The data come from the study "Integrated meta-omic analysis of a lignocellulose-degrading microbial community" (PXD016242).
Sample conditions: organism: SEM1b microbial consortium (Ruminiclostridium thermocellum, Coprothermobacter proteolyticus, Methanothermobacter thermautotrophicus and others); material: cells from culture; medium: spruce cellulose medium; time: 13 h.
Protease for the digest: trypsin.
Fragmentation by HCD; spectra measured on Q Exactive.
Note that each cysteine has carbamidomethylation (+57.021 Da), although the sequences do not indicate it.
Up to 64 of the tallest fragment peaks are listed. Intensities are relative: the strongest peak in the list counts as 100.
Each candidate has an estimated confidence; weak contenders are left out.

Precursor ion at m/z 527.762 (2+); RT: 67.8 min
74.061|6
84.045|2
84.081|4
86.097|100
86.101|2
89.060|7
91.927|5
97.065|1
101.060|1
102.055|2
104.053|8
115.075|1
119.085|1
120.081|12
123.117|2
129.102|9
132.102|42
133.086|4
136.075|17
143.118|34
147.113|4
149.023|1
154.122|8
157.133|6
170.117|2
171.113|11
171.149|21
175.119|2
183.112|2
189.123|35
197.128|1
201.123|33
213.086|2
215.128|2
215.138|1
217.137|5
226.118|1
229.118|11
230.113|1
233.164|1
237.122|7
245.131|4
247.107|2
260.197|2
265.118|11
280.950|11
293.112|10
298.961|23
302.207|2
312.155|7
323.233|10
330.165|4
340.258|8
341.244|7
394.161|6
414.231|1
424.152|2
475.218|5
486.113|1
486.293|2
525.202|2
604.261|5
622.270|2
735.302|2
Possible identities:
- DLTYEMLGL, probability 99%
PTMs: none
Chemical formula: C47H75N9O16S
Matched intensity: 63%
Cleavages seen: 6 of 8
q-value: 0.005
Source protein: Beta-lactamase (Cst_c17230, L7VT47)
Measured neutral mass: 1053.509 Da
Order not shown by the fragments: D1-L2, Y4-E5
Fragment assignments:
* 86.097 = immonium L/I
* 132.102 = y1
* 189.123 = y2
* 201.123 = a2
* 136.075 = immonium Y
* 171.113 = y2-H2O
* 265.118 = internal TY
* 229.118 = b2
* 293.112 = internal YE
* 104.053 = immonium M
* 312.155 = b3-H2O
* 237.122 = internal TY-CO
* 394.161 = internal TYE
* 74.061 = immonium T
* 217.137 = internal ML-CO
* 604.261 = b5-H2O
* 475.218 = b4-H2O
* 330.165 = b3
* 245.131 = internal ML
* 424.152 = internal YEM
* 247.107 = internal TY-H2O
* 84.045 = immonium E-H2O
* 622.270 = b5
* 102.055 = immonium E
* 302.207 = y3
* 735.302 = b6-H2O
* 525.202 = internal TYEM
* 215.138 = internal LT
* 197.128 = internal LT-H2O